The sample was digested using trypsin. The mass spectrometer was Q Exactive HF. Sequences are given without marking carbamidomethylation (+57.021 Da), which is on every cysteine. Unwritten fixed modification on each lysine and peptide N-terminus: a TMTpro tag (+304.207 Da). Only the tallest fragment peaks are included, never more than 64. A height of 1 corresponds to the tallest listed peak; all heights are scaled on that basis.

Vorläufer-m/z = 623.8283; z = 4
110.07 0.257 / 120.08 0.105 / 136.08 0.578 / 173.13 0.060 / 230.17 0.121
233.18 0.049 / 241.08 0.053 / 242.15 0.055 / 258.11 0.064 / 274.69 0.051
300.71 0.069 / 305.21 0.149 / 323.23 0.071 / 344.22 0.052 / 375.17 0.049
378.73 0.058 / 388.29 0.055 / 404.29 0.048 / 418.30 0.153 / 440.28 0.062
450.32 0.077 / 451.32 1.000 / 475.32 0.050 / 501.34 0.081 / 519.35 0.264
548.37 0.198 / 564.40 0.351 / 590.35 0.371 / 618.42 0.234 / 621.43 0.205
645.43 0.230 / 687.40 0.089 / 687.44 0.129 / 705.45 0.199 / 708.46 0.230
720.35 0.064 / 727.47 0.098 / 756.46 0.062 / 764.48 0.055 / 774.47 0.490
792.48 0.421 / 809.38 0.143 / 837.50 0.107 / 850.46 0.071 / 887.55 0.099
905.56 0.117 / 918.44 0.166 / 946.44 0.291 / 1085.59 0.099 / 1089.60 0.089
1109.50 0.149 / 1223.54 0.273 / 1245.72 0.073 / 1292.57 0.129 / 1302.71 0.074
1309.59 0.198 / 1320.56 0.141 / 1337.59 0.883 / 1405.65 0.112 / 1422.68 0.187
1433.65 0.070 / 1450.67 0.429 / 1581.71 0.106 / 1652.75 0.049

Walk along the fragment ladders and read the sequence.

Converting the precursor at m/z 623.8283 (4+) to neutral mass gives 2491.284 Da.

y-ion series, C-terminus onward, starting at 19.018 (water plus a proton):
y1 451.32: +432.30 = K(+304.21)
y2 564.40: +113.08 = L/I
y3 727.47: +163.07 = Y
Interval from the last y ion to the full peptide (MH+): 1764.82 = a gap of unknown composition

Reading the b ions from the N-terminus, with a proton (1.007) as the start:
b(n) 809.38: +808.37 = a gap of unknown composition
b(n) 946.44: +137.06 = H
b(n) 1109.50: +163.06 = Y
b(n) 1223.54: +114.04 = N
b(n) 1337.59: +114.05 = N
b(n) 1450.67: +113.08 = L/I
b(n) 1581.71: +131.04 = M
b(n) 1652.75: +71.04 = A

Between the cleavages of b 1652.75 and y 727.47, by the precursor mass: 113.08 = L/I

From these steps alone: <808.37>HYNNLMALYLK. Leu and Ile weigh the same, so both are written L.

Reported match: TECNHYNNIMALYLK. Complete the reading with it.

808.37 = [TMTpro]-TEC[Carbamidomethyl]N (calculated 808.371)
Whole peptide: calculated 2491.285 Da, measured 2491.284.

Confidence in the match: high, 99%
Assignments: 451.32 is y1; 1337.59 is b8; 136.08 is immonium Y; 1450.67 is b9; 564.40 is y2; 946.44 is b5; 1223.54 is b7; 110.07 is immonium H; 1309.59 is a8; 1422.68 is a9; 918.44 is a5; 1109.50 is b6; 305.21 is intact tag; 809.38 is b4; 1320.56 is b8-NH3; 1581.71 is b10; 727.47 is y3; 1433.65 is b9-NH3; 1652.75 is b11
Likely also present: LTVSSLQESGLK [z=3] - 519.35 is b2; 618.42 is b3; 621.43 is y3; 705.45 is b4; 708.46 is y4; 792.48 is b5; 837.50 is y5; 905.56 is b6